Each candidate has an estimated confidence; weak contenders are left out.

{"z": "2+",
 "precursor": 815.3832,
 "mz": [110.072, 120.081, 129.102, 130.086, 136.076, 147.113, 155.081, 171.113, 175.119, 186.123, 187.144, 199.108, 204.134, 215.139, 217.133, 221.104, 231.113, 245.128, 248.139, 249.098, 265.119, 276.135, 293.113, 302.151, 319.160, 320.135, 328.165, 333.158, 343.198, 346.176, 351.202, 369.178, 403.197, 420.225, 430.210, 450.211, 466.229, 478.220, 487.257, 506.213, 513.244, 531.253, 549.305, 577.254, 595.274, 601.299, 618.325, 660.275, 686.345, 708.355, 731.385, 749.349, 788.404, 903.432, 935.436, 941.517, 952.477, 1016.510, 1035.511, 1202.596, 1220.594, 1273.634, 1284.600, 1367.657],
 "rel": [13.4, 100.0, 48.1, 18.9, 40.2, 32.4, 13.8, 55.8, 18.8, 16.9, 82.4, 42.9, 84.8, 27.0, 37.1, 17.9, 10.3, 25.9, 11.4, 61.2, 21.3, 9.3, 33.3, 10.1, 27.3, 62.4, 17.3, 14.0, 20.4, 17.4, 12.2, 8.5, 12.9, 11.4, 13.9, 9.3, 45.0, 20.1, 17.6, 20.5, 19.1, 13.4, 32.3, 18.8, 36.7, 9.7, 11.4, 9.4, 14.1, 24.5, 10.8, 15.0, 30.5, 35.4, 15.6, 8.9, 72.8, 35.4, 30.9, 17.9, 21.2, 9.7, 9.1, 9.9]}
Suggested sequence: TPFGQM[+15.9949]PFLEFDGK
ID confidence: almost certain
PTMs: oxidation on M6
Chemical formula: C76H108N16O22S
Calculated mass: 1628.7545 Da
Explained intensity: 54%
Bond coverage: 11 of 13
Fragment ions:
| m/z | ion |
|---|---|
| 147.113 | y1+ |
| 204.134 | y2+ |
| 319.160 | y3+ |
| 466.229 | y4+ |
| 595.274 | y5+ |
| 708.355 | y6+ |
| 952.477 | y8+ |
| 1284.600 | y11+ |
| 199.108 | b2+ |
| 346.176 | b3+ |
| 403.197 | b4+ |
| 531.253 | b5+ |
| 129.102 | y1-H2O+ |
| 130.086 | y1-NH3+ |
| 186.123 | y2-H2O+ |
| 1035.511 | y9-CH4SO+ |
| 1220.594 | y11-CH4SO+ |
| 1367.657 | y12-CH4SO+ |
| 328.165 | b3-H2O+ |
| 513.244 | b5-H2O+ |
| 660.275 | b6-H2O+ |
| 171.113 | a2+ |
| 217.133 | int PF-CO |
| 245.128 | int PF |
| 302.151 | int PFG |
| 333.158 | int FGQ |
| 430.210 | int PFGQ |
| 487.257 | int PFLE |
| 749.349 | int PFLEFD |
| 120.081 | Imm-F |

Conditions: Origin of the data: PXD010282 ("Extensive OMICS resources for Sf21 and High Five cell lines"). Species in the dataset: Spodoptera frugiperda and Trichoplusia ni. Enzyme used for proteolysis: trypsin. Multiply charged fragments may be listed at their singly charged m/z, since the data were charge-deconvoluted.